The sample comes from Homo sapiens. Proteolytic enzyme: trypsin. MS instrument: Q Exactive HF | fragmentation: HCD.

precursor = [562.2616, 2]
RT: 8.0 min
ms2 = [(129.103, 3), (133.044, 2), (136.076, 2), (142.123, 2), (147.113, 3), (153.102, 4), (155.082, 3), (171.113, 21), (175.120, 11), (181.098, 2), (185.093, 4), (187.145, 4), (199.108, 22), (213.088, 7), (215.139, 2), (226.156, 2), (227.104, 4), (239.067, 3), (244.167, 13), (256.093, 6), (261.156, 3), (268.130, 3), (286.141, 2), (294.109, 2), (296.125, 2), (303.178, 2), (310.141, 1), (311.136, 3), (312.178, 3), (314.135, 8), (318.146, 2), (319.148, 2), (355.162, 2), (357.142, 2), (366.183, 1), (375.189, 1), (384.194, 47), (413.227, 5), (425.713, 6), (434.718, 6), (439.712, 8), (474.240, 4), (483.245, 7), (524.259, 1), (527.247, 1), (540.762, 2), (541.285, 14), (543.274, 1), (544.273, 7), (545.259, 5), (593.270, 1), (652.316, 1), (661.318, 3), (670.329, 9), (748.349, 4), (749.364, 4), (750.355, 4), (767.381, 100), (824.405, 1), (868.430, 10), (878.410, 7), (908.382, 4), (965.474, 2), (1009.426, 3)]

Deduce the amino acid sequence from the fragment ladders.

The 2+ precursor ion, m/z 562.2616, has neutral mass 1122.509 Da.

y ladder as read from the C-terminus, with water plus a proton (19.018) as the base:
y1 175.120: +156.102 = R
y2 312.178: +137.058 = H
y3 413.227: +101.049 = T
y4 541.285: +128.058 = Q
y5 670.329: +129.044 = E
y6 767.381: +97.052 = P
y7 868.430: +101.049 = T
y8 965.474: +97.044 = P
Gap between the last y ion and the whole peptide (MH+): 158.04 = D with the terminal +43.01

b series, N-terminal residue first, counted from a proton (1.007):
b? 256.093: +255.086 = residues not identified by this step
b? 357.142: +101.049 = T

The sequence assigned to this spectrum is (+43.01)-DPTPEQTHR, and its computed mass is 1122.505 Da.

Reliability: very likely, 90%
Peak identities: 767.381 y6 | 384.194 y6^2 | 199.108 internal PT | 171.113 internal PT-28 | 541.285 y4 | 175.120 y1 | 868.430 y7 | 670.329 y5 | 483.245 y8^2 | 425.713 y7-18^2 | 256.093 b2 | 434.718 y7^2 | 413.227 y3 | 750.355 y6-17 | 227.104 internal PE | 474.240 y8-18^2 | 749.364 y6-18 | 312.178 y2 | 355.162 internal PEQ | 181.098 internal PT-18 | 357.142 b3 | 965.474 y8 | 652.316 y5-18 | 524.259 y4-17 | 375.189 y6-18^2 | 593.270 internal PEQTH